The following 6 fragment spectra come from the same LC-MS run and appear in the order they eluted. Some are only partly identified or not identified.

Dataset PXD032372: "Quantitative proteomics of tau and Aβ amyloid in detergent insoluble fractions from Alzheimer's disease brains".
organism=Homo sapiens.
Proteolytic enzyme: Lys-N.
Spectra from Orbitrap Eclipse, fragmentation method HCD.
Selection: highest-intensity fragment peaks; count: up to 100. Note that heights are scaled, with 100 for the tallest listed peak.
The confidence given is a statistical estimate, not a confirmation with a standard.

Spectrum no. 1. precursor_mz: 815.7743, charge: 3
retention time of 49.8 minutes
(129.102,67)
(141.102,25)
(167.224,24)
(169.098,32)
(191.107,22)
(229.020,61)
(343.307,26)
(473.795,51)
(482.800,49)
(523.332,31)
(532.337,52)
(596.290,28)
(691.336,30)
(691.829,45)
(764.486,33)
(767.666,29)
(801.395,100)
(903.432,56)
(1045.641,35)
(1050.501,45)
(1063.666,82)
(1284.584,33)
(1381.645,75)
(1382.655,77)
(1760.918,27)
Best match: KKVTHAVVTVPAYFNDAQRQAT at M+1 (0.90)
PTMs: none
Theoretical neutral mass: 2443.2972 Da
Matched intensity: 68%
Bond coverage: 7 of 21
Measured neutral mass: 2444.301 Da (M+1 peak)
Ion assignments:
b2++	129.10
internal PA-CO	141.10
internal PA	169.10
b9-H2O++	473.80
b9++	482.80
b10-H2O++	523.33
b10++	532.34
y12++	691.34
b7+	764.49
y8+	903.43
b10-H2O+	1045.64
y9+	1050.50
b10+	1063.67
y11+	1284.58
y12+	1381.65
y12+ 13C	1382.66

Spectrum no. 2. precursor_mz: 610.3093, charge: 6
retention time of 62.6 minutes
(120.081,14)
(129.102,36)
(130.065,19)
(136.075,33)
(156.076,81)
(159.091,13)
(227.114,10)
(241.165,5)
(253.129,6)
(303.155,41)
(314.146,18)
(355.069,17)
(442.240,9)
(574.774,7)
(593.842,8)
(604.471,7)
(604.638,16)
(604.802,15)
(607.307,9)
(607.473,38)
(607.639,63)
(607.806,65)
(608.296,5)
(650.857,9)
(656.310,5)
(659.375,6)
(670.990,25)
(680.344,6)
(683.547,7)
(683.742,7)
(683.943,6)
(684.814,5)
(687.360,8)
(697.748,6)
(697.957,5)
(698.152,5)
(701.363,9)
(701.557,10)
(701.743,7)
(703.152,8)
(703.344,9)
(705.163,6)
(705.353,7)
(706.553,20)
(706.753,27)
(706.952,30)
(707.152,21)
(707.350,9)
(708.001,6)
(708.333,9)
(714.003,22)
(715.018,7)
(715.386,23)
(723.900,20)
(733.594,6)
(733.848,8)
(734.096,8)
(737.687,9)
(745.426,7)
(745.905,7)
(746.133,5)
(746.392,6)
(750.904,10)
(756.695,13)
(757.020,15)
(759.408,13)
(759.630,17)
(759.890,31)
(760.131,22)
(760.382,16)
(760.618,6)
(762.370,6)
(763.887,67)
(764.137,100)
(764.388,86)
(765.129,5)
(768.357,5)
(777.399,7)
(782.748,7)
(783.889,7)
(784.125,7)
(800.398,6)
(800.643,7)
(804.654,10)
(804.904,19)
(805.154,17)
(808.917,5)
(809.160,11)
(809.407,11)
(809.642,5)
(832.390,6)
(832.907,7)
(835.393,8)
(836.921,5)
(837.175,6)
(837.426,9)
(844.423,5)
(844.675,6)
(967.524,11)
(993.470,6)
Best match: KGR[Methyl]GLSLSRFSWGAEGQRPGFGYGGRASDYKSAH (0.15); alternatively KGRGLSLSR[Methyl]FSWGAEGQRPGFGYGGRASDYKSAH (0.15); alternatively none of these (0.70)
Measured neutral mass: 3655.812 Da
Ion assignments, taking the likeliest candidate:
immonium F	120.08
immonium Y	136.08
y1+	156.08
immonium W	159.09
y2+	227.11
y5++	303.16
y3+	314.15
y4+	442.24
y11++	574.77
b11-NH3++	593.84
parent-H2O^6	607.31
parent-NH3^6	607.47
parent-NH3^6 13C	607.64
parent-NH3^6 13C2	607.81
y12++	656.31
y19+++	670.99
y13++	684.81
y20+++	714.00
b13-NH3++	715.39
b13++	723.90
y21+++	737.69
b14-NH3++	750.90
y22+++	756.70
b22+++	782.75
y16++	835.39

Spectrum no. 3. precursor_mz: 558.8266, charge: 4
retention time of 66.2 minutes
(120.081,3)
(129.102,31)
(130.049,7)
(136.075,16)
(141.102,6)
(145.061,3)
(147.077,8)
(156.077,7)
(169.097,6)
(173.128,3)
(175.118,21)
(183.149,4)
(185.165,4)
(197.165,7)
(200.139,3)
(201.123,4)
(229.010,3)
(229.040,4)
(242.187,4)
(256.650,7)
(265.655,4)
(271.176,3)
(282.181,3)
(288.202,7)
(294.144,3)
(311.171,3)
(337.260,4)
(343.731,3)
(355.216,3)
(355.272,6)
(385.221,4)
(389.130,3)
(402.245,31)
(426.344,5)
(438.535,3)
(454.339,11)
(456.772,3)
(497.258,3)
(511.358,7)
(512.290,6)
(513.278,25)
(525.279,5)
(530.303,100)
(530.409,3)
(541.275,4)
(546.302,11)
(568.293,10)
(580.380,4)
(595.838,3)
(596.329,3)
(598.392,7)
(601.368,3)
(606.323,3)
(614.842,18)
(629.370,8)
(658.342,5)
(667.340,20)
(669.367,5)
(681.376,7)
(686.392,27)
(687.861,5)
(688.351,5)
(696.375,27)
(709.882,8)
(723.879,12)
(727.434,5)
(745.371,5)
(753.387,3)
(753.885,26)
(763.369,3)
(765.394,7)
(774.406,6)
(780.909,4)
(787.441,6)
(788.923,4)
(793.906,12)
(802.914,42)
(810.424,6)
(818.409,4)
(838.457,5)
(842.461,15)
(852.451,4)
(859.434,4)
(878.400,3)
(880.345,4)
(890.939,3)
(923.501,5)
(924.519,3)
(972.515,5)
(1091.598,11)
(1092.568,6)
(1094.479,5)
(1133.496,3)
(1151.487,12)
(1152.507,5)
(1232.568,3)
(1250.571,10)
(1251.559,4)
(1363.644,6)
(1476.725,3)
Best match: KK[Carbamidomethyl]ISSIQSIVPALEIANAHR (0.30); alternatively none of these (0.70)
Measured neutral mass: 2231.277 Da
Ion assignments:
y1+	175.12
b5+++	201.12
y4+	497.26
y10++	546.30
y5+	568.29
y11++	595.84
b5+	601.37
y6+	681.38
y7+	810.42
y8+	923.50
y10+	1091.60

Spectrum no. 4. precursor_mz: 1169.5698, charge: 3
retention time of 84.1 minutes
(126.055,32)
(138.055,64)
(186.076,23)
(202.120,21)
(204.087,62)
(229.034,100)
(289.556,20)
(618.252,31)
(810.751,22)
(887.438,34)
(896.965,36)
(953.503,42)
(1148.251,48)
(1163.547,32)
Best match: KC[Carbamidomethyl]DVDIRKDLYANTVLSGGTTM[Oxidation]YPGIADRMQ at M+2 (0.55); alternatively none of these (0.45)
Measured neutral mass: 3505.688 Da (M+2 peak)
Ion assignments:
b5+	618.25
b7+	887.44

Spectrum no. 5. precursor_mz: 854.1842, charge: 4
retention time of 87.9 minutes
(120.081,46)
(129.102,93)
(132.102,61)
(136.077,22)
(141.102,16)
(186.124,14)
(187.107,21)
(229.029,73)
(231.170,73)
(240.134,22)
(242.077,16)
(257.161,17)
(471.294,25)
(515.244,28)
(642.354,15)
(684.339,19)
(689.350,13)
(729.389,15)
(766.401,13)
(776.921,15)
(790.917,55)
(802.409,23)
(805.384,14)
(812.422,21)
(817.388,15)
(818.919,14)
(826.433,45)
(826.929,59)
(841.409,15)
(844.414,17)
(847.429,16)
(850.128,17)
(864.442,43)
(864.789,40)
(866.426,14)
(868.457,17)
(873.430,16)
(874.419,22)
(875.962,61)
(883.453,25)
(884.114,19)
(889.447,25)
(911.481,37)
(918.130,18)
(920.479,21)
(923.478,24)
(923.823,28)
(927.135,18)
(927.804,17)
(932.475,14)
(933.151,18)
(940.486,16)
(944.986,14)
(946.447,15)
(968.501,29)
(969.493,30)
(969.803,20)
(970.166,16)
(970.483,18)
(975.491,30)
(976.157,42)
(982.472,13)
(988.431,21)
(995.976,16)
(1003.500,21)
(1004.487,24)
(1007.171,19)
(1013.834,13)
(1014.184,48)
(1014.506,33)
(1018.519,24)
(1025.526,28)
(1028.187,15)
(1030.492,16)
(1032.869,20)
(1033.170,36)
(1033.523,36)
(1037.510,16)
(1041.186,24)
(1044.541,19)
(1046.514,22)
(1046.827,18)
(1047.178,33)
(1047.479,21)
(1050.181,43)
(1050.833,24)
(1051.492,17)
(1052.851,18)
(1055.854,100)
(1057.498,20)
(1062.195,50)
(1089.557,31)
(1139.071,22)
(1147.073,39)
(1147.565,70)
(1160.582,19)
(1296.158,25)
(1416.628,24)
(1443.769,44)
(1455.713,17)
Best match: KQTIGNSC[Carbamidomethyl]GTIGLIHAVANNQDKLGFED[Carbamidomethyl]GSVL (0.25); alternatively KQTIGNSC[Carbamidomethyl]GTIGLIHAVANNQDK[Carbamidomethyl]LGFEDGSVL (0.20); alternatively KQTIGNSC[Carbamidomethyl]GTIGLIHAVANNQDKLGFE[Carbamidomethyl]DGSVL (0.20); alternatively KQTIGNSC[Carbamidomethyl]GTIGLIHAVANNQD[Carbamidomethyl]KLGFEDGSVL (0.05); alternatively none of these (0.30)
Measured neutral mass: 3412.708 Da
Ion assignments, taking the likeliest candidate:
b2-H2O++	120.08
y1+	132.10
y2+	231.17
b2-NH3+	240.13
b2+	257.16
b4+	471.29
b10-H2O++	515.24
b6+	642.35
b7+	729.39
b15++	790.92
y7-H2O+	805.38
b16++	826.43
b16++ 13C	826.93
b25+++	864.44
y16-NH3++	873.43
b17++	875.96
b18++	911.48
b9+	946.45
b19++	968.50
y9-H2O+	975.49
b28+++	1013.83
b20++	1025.53
y19-H2O++	1033.52
b10+	1047.48
b21++	1089.56
b22++	1147.07
b22++ 13C	1147.57
b11+	1160.58
b25++	1296.16
b14+	1443.77

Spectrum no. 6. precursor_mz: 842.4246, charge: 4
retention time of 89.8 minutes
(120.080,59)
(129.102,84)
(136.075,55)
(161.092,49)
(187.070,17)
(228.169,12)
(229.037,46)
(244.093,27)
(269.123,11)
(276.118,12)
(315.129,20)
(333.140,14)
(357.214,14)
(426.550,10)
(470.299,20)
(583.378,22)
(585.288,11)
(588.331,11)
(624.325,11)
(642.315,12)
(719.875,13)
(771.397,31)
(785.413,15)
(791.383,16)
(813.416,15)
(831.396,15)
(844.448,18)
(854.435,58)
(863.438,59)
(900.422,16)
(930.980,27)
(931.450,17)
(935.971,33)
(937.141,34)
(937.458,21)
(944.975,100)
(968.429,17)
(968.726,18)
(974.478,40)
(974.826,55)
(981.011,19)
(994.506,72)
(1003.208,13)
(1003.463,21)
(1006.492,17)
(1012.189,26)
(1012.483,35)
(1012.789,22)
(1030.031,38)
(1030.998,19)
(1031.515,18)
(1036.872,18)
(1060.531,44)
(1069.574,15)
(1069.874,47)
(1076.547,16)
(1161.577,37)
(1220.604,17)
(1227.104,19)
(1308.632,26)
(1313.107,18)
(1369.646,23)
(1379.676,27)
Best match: KVEIIAN[Deamidated]DQGNRTTPSYVAFTDTERLIGDAA (0.40); alternatively KVEIIANDQGN[Deamidated]RTTPSYVAFTDTERLIGDAA (0.40); alternatively KVEIIANDQ[Deamidated]GNRTTPSYVAFTDTERLIGDAA (0.15)
Measured neutral mass: 3365.669 Da
Ion assignments, taking the likeliest candidate:
immonium F	120.08
immonium Y	136.08
y2+	161.09
internal AN[Deamidated]	187.07
b2+	228.17
internal DQ	244.09
y3+	276.12
y4-H2O+	315.13
y4+	333.14
b3+	357.21
b4+	470.30
b5+	583.38
b14++	771.40
y8+	844.45
b16-H2O++	854.44
b16++	863.44
b17-H2O++	935.97
b17++	944.98
b26+++	974.48
b18++	994.51
b27+++	1012.19
b19++	1030.03
y10+	1060.53
y11+	1161.58
y12+	1308.63
y13+	1379.68